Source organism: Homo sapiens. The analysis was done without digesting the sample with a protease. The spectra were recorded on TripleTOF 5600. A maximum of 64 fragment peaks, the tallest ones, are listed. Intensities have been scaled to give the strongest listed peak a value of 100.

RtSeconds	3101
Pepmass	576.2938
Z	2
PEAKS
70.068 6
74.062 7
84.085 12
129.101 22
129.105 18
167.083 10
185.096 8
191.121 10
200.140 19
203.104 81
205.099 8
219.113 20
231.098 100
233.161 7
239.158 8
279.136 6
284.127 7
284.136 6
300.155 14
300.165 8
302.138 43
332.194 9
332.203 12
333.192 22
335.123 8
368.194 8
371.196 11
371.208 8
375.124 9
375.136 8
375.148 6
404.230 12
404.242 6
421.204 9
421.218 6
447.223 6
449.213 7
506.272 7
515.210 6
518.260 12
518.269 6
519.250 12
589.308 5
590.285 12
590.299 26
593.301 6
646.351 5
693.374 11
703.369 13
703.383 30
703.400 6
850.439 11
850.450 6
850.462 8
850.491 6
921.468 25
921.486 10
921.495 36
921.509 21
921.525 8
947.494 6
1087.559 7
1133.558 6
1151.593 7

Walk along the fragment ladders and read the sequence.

The uncharged mass of the precursor at m/z 576.2938 (2+) is 1150.573 Da.

y series, read from the C-terminus, starting from water plus a proton (19.018):
y1 205.099: +186.081 = W
y2 333.192: +128.093 = K
y3 404.230: +71.038 = A
y4 519.250: +115.020 = D
y5 590.299: +71.049 = A
y6 703.383: +113.084 = L/I
y7 850.450: +147.067 = F
y8 921.486: +71.036 = A
MH+ minus the last y ion: 230.09 = a mass that would fit E + T, or M + V

b series, read from the N-terminus, beginning at a proton (1.007):
b2 231.098: +230.091 = a mass that would fit E + T, or M + V
b3 302.138: +71.040 = A
b ion 947.494: +645.356 = an unread stretch
From the last b ion up to MH+ less water: 186.08 = W

The steps fix [230.091]AFLADAKW, where a mass stands for residues that they leave open. Each L may be isoleucine.

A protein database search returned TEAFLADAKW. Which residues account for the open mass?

TE weighs 230.090, for the gap of 230.091.
Whole peptide: calculated 1150.566 Da, measured 1150.573.

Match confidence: confident
Fragment annotation: 200.140 is internal AK; 203.104 is a2+; 205.099 is y1+; 219.113 is internal AF; 231.098 is b2+; 284.127 is b3-H2O+; 300.155 is internal LAD; 302.138 is b3+; 333.192 is y2+; 371.196 is internal LADA; 404.230 is y3+; 447.223 is internal FLAD; 519.250 is y4+; 590.299 is y5+; 703.383 is y6+; 850.450 is y7+; 921.486 is y8+; 947.494 is b9+